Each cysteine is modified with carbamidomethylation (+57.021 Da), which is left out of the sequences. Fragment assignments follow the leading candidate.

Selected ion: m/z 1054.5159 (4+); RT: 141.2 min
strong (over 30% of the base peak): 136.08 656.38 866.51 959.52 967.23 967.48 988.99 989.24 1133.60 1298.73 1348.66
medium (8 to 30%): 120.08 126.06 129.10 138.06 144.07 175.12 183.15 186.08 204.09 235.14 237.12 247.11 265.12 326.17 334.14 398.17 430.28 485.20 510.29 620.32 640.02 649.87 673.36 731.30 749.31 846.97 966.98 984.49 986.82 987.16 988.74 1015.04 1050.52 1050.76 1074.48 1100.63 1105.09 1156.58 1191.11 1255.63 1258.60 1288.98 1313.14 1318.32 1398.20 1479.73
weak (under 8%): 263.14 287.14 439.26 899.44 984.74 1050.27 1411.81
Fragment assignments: {"136.08": "immonium Y", "959.52": "y18 2+", "866.51": "y8", "1298.73": "y12", "656.38": "y6", "1133.60": "y21 2+", "749.31": "b7", "1050.76": "precursor-NH3 4+ M+2", "326.17": "PID internal", "1050.52": "precursor-NH3 4+ M+1", "1100.63": "y10", "398.17": "PDGQ internal", "620.32": "PQGSHL internal", "334.14": "b3-H2O", "1015.04": "y19-NH3 2+", "1258.60": "b12", "247.11": "b2-H2O", "175.12": "y1", "640.02": "y18 3+", "235.14": "YV-CO internal", "731.30": "b7-H2O", "1074.48": "b10", "846.97": "y16 2+", "510.29": "PIDLA internal", "673.36": "PIDLAY internal", "237.12": "a2", "430.28": "y4", "649.87": "y12 2+", "1105.09": "y20 2+", "265.12": "b2", "1050.27": "precursor-NH3 4+", "263.14": "YV internal", "439.26": "PIDL internal", "1411.81": "y13"}
Candidate sequences: {"YTSPDGQPIDLAYVADENGYQPQGSHLPTPHPIPEAIAR": 0.90}
PTMs: none | Monoisotopic mass: 4214.0345 Da | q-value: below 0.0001

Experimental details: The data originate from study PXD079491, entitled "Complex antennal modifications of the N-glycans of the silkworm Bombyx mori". Material from Bombyx mori was analysed. Proteins were digested with trypsin. Which instrument and fragmentation? Q Exactive HF and HCD.